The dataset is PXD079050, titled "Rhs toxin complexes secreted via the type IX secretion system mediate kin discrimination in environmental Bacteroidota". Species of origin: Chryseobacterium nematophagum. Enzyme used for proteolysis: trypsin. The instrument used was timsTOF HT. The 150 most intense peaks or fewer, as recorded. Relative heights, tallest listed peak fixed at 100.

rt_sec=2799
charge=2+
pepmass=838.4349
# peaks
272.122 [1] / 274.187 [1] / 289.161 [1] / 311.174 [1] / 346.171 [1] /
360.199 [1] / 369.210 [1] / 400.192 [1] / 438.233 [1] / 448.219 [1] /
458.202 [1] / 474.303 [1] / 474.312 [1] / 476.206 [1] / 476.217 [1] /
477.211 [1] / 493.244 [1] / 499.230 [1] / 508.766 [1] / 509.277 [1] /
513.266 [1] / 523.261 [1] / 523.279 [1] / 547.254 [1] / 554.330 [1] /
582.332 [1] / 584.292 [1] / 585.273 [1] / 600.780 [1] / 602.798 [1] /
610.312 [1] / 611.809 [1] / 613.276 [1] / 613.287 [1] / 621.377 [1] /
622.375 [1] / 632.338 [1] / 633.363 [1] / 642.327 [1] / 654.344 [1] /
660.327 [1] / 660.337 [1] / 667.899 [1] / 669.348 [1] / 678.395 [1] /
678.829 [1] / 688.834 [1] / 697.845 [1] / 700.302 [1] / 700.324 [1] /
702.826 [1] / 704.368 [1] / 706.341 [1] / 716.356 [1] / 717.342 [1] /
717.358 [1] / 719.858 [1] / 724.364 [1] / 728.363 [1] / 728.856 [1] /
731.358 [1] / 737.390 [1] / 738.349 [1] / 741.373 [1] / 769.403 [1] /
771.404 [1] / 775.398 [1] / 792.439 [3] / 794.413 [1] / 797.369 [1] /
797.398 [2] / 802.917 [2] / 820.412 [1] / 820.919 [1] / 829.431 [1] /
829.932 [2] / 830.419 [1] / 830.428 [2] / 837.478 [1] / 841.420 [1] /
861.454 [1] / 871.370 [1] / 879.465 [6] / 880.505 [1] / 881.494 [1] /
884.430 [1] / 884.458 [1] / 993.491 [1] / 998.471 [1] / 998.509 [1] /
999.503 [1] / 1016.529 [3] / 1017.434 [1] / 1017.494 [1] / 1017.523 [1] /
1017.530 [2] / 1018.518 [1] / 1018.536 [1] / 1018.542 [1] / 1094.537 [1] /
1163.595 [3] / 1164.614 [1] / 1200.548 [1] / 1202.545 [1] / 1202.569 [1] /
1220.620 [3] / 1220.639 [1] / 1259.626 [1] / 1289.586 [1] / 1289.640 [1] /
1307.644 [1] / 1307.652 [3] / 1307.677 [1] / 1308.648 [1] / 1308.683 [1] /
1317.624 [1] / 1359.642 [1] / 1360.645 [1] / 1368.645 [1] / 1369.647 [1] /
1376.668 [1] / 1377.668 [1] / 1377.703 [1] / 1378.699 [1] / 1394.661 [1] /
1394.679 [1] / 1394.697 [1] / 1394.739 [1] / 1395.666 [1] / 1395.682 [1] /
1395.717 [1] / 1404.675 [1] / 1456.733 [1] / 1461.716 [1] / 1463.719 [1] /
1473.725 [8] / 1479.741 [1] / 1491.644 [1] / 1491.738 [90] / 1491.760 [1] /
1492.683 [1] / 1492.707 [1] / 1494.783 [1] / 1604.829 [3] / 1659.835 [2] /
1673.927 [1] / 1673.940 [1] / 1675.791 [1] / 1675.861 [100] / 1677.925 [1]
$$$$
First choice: ALPSSGFHSNGFSLVR
Estimated probability: 0.99
Modified residues: none
Chemical formula: C75H114N22O22
Monoisotopic mass: 1674.8478 Da
Error: +4.4 ppm
Matched intensity: 84%
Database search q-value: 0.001
Species: Chryseobacterium nematophagum
Observed mass: 1674.855 Da
Order not shown by the fragments: V15-R16
Matched peaks:
274.187 → y2
438.233 → b5-H2O
474.303 → y4
476.217 → internal-PSSGF
508.766 → y9++
513.266 → b6
613.276 → internal-PSSGFH
621.377 → y5
632.338 → a7
642.327 → b7-H2O
660.337 → b7
678.395 → y6
688.834 → y13-H2O++
697.845 → y13++
769.403 → a8
792.439 → y7
797.398 → b8
802.917 → y15++
829.431 → precursor-H2O++
829.932 → precursor-H2O++ iso1
830.428 → precursor-H2O++ iso2
861.454 → y8-H2O
879.465 → y8
884.430 → b9
998.471 → b10
1016.529 → y9
1017.523 → y9 iso1
1018.518 → y9 iso2
1163.595 → y10
1202.569 → b12
1220.620 → y11
1289.586 → b13
1289.640 → y12-H2O
1307.652 → y12
1308.648 → y12 iso1
1376.668 → y13-H2O
1377.668 → y13-H2O iso1
1394.679 → y13
1473.725 → y14-H2O
1491.738 → y14
1604.829 → y15
1675.861 → precursor